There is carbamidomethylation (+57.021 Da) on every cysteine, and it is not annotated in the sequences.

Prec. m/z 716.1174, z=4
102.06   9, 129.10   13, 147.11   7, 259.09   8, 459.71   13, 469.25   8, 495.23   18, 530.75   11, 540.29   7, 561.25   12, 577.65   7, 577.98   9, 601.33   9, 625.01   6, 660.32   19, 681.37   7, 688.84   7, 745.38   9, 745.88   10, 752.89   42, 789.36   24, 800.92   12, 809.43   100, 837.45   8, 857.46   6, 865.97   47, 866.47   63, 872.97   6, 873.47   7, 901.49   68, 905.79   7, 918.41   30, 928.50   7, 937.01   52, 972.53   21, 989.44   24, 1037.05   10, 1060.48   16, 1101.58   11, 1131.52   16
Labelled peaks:
147.11	y1
469.25	y7 2+
752.89	y12 2+
809.43	y13 2+
865.97	y14 2+
577.65	y14 3+
901.49	y15 2+
601.33	y15 3+
937.01	y16 2+
625.01	y16 3+
972.53	y17 2+
1037.05	y18 2+
1101.58	y19 2+
561.25	b5
660.32	b6
789.36	b7
918.41	b8
459.71	b8 2+
989.44	b9
495.23	b9 2+
1060.48	b10
530.75	b10 2+
1131.52	b11
905.79	b24 3+
129.10	y1-H2O
800.92	y13-NH3 2+
857.46	y14-NH3 2+
928.50	y16-NH3 2+
259.09	internal EE
102.06	imm. E
577.98	y14 3+ isotope
866.47	y14 2+ isotope
Ranking:
1. KSESEVEEAAAIIAQRPDNPREFFK: 0.90
Mods: none
Calculated monoisotopic mass: 2860.4355 Da
Error: +1.7 ppm
Intensity explained: 92%
Protein match: Drebrin (DBN1, Q16643)
Species: Homo sapiens
Neutral mass: 2860.440 Da
Stretches of unproven order: K1-E5, A14-D18, N19-F24

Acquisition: Source species: Homo sapiens. Recorded for this sample: run type: fraction series; material: purified dynactin complex from brain; treatment: BS3 crosslinking; dose: 1.5 mM BS3; time: 2 hours crosslinking at 4 °C; extract: strong cation exchange crosslink enrichment; fraction: SCX fractions 22-23. Protease used: trypsin. Measurements were performed with Orbitrap Fusion Lumos as the instrument.